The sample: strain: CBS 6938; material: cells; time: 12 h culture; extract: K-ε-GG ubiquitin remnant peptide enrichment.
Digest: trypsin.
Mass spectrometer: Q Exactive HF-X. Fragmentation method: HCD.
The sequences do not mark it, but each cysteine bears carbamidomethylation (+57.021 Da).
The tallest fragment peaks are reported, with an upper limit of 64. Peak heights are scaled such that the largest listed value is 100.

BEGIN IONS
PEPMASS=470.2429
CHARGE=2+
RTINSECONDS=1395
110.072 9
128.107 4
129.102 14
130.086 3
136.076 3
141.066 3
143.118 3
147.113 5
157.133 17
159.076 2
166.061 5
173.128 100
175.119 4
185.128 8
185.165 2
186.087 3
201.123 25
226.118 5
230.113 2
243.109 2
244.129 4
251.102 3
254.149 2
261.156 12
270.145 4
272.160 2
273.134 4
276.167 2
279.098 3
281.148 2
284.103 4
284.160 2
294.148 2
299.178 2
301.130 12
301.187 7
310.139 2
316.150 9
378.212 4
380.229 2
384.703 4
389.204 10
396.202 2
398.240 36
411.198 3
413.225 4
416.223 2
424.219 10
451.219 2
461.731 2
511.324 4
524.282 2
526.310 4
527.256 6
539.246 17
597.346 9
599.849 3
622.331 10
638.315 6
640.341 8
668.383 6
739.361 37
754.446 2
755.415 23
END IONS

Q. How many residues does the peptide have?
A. Residue count: 8.

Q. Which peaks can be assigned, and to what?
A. 129.102 is y1-H2O; 130.086 is y1-NH3; 136.076 is Y immonium; 147.113 is y1; 173.128 is a2; 201.123 is b2; 244.129 is y2-NH3; 251.102 is DY-CO internal; 261.156 is y2; 279.098 is DY internal; 284.160 is b3-H2O; 316.150 is TVD internal; 424.219 is y3; 461.731 is precursor-NH3++; 539.246 is y4; 638.315 is y5; 739.361 is y6

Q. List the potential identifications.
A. TVTVDYNK (confident, 99%)

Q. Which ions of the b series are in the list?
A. b2.

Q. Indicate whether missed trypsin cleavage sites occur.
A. No site was missed.